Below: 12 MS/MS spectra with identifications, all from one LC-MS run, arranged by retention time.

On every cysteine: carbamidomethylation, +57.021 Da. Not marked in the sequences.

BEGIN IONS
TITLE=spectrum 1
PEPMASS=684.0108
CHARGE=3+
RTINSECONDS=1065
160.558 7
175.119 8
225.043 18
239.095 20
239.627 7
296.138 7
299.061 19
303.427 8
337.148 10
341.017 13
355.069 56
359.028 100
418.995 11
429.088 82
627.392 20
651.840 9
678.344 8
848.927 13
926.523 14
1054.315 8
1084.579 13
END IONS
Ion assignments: 175.119 -> y1 | 627.392 -> y5 | 926.523 -> y8 | 1084.579 -> y10 | 848.927 -> y16++ | 337.148 -> b3-NH3 | 678.344 -> p-NH3+++
Possible peptides:
  QPQGGNQQQSAGNQPNKIR | 0.90
Chemical formula: C82H136N32O30

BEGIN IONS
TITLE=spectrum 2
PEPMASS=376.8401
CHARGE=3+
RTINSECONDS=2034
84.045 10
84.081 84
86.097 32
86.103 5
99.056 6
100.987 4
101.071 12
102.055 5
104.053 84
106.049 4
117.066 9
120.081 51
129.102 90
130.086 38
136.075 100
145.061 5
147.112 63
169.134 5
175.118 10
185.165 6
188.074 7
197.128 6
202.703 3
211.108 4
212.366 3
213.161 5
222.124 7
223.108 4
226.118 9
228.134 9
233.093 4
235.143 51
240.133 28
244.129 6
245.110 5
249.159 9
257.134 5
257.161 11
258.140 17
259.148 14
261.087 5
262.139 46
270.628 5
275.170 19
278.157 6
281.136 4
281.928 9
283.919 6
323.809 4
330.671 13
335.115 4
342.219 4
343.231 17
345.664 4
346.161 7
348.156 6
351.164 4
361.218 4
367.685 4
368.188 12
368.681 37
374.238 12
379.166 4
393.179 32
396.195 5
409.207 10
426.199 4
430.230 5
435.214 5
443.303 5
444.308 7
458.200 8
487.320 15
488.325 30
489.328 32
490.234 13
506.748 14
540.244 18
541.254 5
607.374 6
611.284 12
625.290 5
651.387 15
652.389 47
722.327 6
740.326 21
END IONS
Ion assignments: 147.112 -> y1 | 262.139 -> y2 | 393.179 -> y3 | 540.244 -> y4 | 270.628 -> y4++ | 611.284 -> y5 | 740.326 -> y6 | 261.087 -> b2 | 129.102 -> y1-H2O | 130.086 -> y1-NH3 | 244.129 -> y2-H2O | 245.110 -> y2-NH3 | 426.199 -> y7-NH3++ | 490.234 -> y8-H2O++ | 233.093 -> a2 | 348.156 -> internal EAF | 84.045 -> imm(E-H2O) | 84.081 -> imm(K-NH3) | 102.055 -> imm(E) | 104.053 -> imm(M) | 120.081 -> imm(F)
Possible peptides:
  MEKEAFMDK | 0.99
Chemical formula: C48H77N11O16S2

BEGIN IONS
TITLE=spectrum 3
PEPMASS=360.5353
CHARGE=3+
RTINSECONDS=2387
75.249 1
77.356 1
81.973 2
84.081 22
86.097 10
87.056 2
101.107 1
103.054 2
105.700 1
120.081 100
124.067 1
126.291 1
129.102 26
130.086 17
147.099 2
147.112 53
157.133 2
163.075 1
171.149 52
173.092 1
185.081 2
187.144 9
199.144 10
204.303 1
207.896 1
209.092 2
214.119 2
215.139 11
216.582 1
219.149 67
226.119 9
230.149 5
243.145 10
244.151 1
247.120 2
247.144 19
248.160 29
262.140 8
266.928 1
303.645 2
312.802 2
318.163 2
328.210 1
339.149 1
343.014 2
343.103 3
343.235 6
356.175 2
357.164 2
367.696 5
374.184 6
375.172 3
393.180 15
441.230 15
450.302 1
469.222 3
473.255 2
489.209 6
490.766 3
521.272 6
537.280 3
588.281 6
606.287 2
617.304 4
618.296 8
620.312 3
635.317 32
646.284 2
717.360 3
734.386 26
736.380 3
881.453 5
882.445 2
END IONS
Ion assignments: 147.112 -> y1 | 262.140 -> y2 | 393.180 -> y3 | 521.272 -> y4 | 635.317 -> y5 | 318.163 -> y5++ | 734.386 -> y6 | 367.696 -> y6++ | 881.453 -> y7 | 441.230 -> y7++ | 490.766 -> y8++ | 199.144 -> b2 | 129.102 -> y1-H2O | 130.086 -> y1-NH3 | 375.172 -> y3-H2O | 617.304 -> y5-H2O | 618.296 -> y5-NH3 | 717.360 -> y6-NH3 | 171.149 -> a2 | 214.119 -> internal VN | 219.149 -> internal VF-CO | 243.145 -> internal NK | 247.144 -> internal VF | 374.184 -> internal NKM | 473.255 -> internal VNKM | 489.209 -> internal NKMD | 84.081 -> imm(K-NH3) | 87.056 -> imm(N) | 101.107 -> imm(K) | 120.081 -> imm(F)
Possible peptides:
  VVFVNKMDK | 0.99
Chemical formula: C49H82N12O13S

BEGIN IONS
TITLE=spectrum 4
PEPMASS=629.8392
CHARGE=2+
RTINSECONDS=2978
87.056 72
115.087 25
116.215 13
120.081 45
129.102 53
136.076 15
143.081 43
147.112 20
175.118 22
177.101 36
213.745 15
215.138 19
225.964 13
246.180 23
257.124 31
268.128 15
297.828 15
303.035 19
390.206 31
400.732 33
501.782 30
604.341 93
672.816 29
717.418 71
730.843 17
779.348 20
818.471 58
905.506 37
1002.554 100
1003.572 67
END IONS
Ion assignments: 175.118 -> y1 | 390.206 -> y3 | 604.341 -> y5 | 717.418 -> y6 | 818.471 -> y7 | 905.506 -> y8 | 1002.554 -> y9 | 501.782 -> y9++ | 143.081 -> b2 | 257.124 -> b3 | 400.732 -> y7-H2O++ | 115.087 -> a2 | 215.138 -> internal TI | 87.056 -> imm(N)
Possible peptides:
  AANPSTITITNR | 0.99
Chemical formula: C52H91N17O19

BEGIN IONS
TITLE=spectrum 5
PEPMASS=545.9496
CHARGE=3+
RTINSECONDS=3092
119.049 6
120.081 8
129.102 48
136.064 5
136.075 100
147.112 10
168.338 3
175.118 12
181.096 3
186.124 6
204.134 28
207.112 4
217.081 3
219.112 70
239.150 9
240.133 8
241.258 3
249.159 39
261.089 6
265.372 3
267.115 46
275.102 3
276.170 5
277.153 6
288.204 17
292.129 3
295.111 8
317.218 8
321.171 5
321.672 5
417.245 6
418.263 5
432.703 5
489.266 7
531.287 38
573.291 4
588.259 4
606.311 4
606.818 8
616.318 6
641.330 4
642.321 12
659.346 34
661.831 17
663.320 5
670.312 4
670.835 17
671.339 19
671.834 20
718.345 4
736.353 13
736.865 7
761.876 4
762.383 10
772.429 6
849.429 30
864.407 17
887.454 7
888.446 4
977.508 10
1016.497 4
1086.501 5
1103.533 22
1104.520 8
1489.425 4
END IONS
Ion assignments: 175.118 -> y1 | 288.204 -> y2 | 417.245 -> y3 | 531.287 -> y4 | 659.346 -> y5 | 772.429 -> y6 | 887.454 -> y7 | 1016.497 -> y8 | 1103.533 -> y9 | 616.318 -> y10++ | 761.876 -> y12++ | 277.153 -> b2 | 864.407 -> b7 | 432.703 -> b7++ | 641.330 -> y5-H2O | 642.321 -> y5-NH3 | 321.171 -> y5-H2O++ | 1086.501 -> y9-NH3 | 671.339 -> y11-H2O++ | 671.834 -> y11-NH3++ | 249.159 -> a2 | 217.081 -> internal SE | 292.129 -> internal YQ | 136.075 -> imm(Y)
Possible peptides:
  LYQKSEDIQNELR | 0.99
Chemical formula: C70H114N20O25

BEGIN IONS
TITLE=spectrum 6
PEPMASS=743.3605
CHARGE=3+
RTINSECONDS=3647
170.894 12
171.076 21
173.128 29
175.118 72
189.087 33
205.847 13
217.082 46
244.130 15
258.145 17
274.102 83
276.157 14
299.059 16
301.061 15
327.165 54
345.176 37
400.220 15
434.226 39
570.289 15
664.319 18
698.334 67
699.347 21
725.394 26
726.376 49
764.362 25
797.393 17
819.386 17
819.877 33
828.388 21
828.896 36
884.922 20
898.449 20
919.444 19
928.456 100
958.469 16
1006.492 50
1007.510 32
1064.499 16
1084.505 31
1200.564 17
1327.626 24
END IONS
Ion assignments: 276.157 -> y2 | 434.226 -> y4 | 698.334 -> y6 | 797.393 -> y7 | 898.449 -> y8 | 1084.505 -> y10 | 1327.626 -> y12 | 664.319 -> y12++ | 764.362 -> y14++ | 828.388 -> y15++ | 884.922 -> y16++ | 928.456 -> y17++ | 1006.492 -> y19++ | 217.082 -> b2 | 274.102 -> b3 | 258.145 -> y2-H2O | 819.386 -> y15-H2O++ | 819.877 -> y15-NH3++ | 919.444 -> y17-H2O++ | 189.087 -> a2 | 244.130 -> internal KD | 400.220 -> internal SIQA | 828.896 -> y15++ iso1
Possible peptides:
  TDGVSIQAEKDGETVTYSAEK | 0.99
Chemical formula: C93H150N24O39

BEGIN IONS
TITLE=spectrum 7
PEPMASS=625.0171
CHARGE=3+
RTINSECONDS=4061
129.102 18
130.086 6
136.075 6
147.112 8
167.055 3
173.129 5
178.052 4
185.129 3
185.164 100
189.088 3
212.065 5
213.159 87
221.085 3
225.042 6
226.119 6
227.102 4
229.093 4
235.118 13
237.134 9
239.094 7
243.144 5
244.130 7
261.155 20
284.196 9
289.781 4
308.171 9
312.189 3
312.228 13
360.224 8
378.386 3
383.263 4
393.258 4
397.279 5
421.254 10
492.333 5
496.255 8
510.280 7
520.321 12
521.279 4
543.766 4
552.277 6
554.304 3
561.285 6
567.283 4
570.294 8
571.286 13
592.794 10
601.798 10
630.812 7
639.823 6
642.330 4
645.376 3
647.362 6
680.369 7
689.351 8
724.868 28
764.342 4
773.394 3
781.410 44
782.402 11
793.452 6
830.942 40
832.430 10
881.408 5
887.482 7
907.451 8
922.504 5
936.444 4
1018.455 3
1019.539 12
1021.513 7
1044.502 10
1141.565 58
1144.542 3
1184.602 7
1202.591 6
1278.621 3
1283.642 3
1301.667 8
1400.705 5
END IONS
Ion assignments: 147.112 -> y1 | 261.155 -> y2 | 360.224 -> y3 | 907.451 -> y8 | 1044.502 -> y9 | 1141.565 -> y10 | 571.286 -> y10++ | 1278.621 -> y11 | 639.823 -> y11++ | 689.351 -> y12++ | 724.868 -> y13++ | 781.410 -> y14++ | 521.279 -> y14+++ | 830.942 -> y15++ | 887.482 -> y16++ | 213.159 -> b2 | 312.228 -> b3 | 129.102 -> y1-H2O | 130.086 -> y1-NH3 | 243.144 -> y2-H2O | 244.130 -> y2-NH3 | 630.812 -> y11-H2O++ | 185.164 -> a2 | 185.129 -> internal LA | 189.088 -> internal TS | 235.118 -> internal HP | 237.134 -> internal VH | 284.196 -> internal VLA | 308.171 -> internal AVH | 383.263 -> internal VLAV | 397.279 -> internal LVLA | 421.254 -> internal LAVH
Possible peptides:
  VLVLAVHPHMETSVVNK | 0.99
Chemical formula: C84H141N23O23S

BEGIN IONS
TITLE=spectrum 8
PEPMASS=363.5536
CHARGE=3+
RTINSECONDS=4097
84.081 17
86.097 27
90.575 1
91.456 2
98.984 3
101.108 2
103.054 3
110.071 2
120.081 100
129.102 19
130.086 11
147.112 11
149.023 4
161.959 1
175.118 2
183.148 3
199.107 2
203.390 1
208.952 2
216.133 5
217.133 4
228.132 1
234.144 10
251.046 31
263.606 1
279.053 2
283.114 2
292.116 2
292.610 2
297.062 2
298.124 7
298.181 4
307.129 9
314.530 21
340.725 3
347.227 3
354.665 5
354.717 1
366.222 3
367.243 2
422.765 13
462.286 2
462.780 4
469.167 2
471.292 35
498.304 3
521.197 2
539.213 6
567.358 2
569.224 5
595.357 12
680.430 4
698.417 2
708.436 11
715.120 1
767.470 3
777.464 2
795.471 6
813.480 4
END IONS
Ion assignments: 147.112 -> y1 | 234.144 -> y2 | 347.227 -> y3 | 366.222 -> y6++ | 422.765 -> y7++ | 471.292 -> y8++ | 314.530 -> y8+++ | 129.102 -> y1-H2O | 130.086 -> y1-NH3 | 216.133 -> y2-H2O | 462.286 -> y8-H2O++ | 462.780 -> y8-NH3++ | 217.133 -> a2 | 367.243 -> internal PIR | 498.304 -> internal IRVE | 595.357 -> internal PIRVE | 708.436 -> internal PIRVEL | 84.081 -> imm(K-NH3) | 86.097 -> imm(L/I) | 101.108 -> imm(K) | 120.081 -> imm(F)
Possible peptides:
  FPIRVELSK | 0.99
Chemical formula: C51H85N13O13

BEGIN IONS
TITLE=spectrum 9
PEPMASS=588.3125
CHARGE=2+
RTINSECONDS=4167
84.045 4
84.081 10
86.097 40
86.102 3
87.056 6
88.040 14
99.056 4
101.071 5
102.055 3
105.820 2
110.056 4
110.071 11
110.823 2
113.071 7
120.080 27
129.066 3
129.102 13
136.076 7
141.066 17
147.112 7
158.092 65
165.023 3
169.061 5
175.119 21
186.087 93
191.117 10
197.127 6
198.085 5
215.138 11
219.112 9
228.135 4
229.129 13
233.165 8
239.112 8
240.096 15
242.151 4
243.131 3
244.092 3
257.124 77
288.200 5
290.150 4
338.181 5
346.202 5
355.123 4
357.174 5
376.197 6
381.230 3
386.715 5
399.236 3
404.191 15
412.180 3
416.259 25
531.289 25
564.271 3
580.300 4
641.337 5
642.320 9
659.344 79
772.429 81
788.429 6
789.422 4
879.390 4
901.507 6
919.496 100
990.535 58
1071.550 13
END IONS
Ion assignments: 175.119 -> y1 | 288.200 -> y2 | 416.259 -> y3 | 531.289 -> y4 | 659.344 -> y5 | 772.429 -> y6 | 386.715 -> y6++ | 919.496 -> y7 | 990.535 -> y8 | 186.087 -> b2 | 257.124 -> b3 | 404.191 -> b4 | 399.236 -> y3-NH3 | 641.337 -> y5-H2O | 642.320 -> y5-NH3 | 169.061 -> b2-NH3 | 239.112 -> b3-H2O | 240.096 -> b3-NH3 | 87.056 -> a1 | 158.092 -> a2 | 229.129 -> a3 | 376.197 -> a4 | 191.117 -> internal AF-CO | 219.112 -> internal AF | 242.151 -> internal IQ | 244.092 -> internal QD | 290.150 -> internal AAF | 357.174 -> internal IQD | 84.045 -> imm(Q-NH3) | 86.097 -> imm(L/I) | 88.040 -> imm(D) | 101.071 -> imm(Q) | 120.080 -> imm(F)
Possible peptides:
  NAAFIQDQLR | 0.99
Chemical formula: C51H82N16O16

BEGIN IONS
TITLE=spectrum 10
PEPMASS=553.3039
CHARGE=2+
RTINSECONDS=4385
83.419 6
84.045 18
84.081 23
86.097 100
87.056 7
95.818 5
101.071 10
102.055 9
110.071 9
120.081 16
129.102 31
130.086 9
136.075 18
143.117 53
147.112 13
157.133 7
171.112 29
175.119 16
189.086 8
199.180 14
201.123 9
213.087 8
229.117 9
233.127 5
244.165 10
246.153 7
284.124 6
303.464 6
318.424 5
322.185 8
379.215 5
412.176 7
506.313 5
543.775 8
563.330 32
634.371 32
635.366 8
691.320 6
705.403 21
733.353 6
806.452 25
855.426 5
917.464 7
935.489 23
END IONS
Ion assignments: 175.119 -> y1 | 246.153 -> y2 | 506.313 -> y4 | 563.330 -> y5 | 634.371 -> y6 | 705.403 -> y7 | 806.452 -> y8 | 935.489 -> y9 | 171.112 -> b2 | 143.117 -> a2 | 201.123 -> internal VE-CO | 229.117 -> internal VE | 84.045 -> imm(E-H2O) | 86.097 -> imm(L/I) | 102.055 -> imm(E) | 120.081 -> imm(F)
Possible peptides:
  AVETAAGFLAR | 0.99
Chemical formula: C49H80N14O15

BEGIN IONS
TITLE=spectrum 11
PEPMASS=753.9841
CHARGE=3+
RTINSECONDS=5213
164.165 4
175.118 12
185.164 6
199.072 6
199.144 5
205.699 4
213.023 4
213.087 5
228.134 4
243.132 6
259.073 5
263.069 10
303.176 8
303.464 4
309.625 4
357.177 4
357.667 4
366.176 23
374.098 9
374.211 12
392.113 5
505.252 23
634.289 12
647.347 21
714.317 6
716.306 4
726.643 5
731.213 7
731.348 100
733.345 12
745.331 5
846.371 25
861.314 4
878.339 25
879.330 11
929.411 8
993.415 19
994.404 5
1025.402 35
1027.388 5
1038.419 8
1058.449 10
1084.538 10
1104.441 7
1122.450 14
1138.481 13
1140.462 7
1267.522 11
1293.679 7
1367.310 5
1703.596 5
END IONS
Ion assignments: 175.118 -> y1 | 303.176 -> y2 | 374.211 -> y3 | 505.252 -> y4 | 634.289 -> y5 | 731.348 -> y6 | 366.176 -> y6++ | 846.371 -> y7 | 993.415 -> y8 | 1122.450 -> y9 | 309.625 -> b5++ | 878.339 -> b7 | 1025.402 -> b8 | 1138.481 -> b9 | 1267.522 -> b10 | 714.317 -> y6-NH3 | 357.177 -> y6-H2O++ | 357.667 -> y6-NH3++ | 929.411 -> y8-CH4SO | 1058.449 -> y9-CH4SO | 1104.441 -> y9-H2O | 861.314 -> b7-NH3 | 213.087 -> internal DP | 243.132 -> internal LE | 263.069 -> internal M[Oxidation]D | 374.098 -> internal EM[Oxidation]D-H2O | 392.113 -> internal EM[Oxidation]D
Possible peptides:
  KMDENMEFLEM[Oxidation]DPEMAQR | 0.99
Chemical formula: C92H146N24O34S4

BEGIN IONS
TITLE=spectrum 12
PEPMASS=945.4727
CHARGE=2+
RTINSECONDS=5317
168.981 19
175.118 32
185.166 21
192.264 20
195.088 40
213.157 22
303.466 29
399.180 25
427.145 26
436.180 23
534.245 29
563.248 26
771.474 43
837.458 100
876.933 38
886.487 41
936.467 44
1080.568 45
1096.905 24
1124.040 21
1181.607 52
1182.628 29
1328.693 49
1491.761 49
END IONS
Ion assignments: 175.118 -> y1 | 771.474 -> y7 | 886.487 -> y8 | 1080.568 -> y10 | 1181.607 -> y11 | 1328.693 -> y12 | 1491.761 -> y13 | 876.933 -> y16++ | 195.088 -> b2 | 399.180 -> b4 | 936.467 -> p-H2O++ | 185.166 -> internal LV-CO | 213.157 -> internal LV
Possible peptides:
  HGGFYFTGHDAEALLVR | 0.99
Chemical formula: C87H124N24O24

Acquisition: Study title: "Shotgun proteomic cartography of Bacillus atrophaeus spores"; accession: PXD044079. Species sampled: Bacillus atrophaeus ATCC 9372. Proteolysis was carried out with trypsin. The experiment used Q Exactive HF as its mass spectrometer.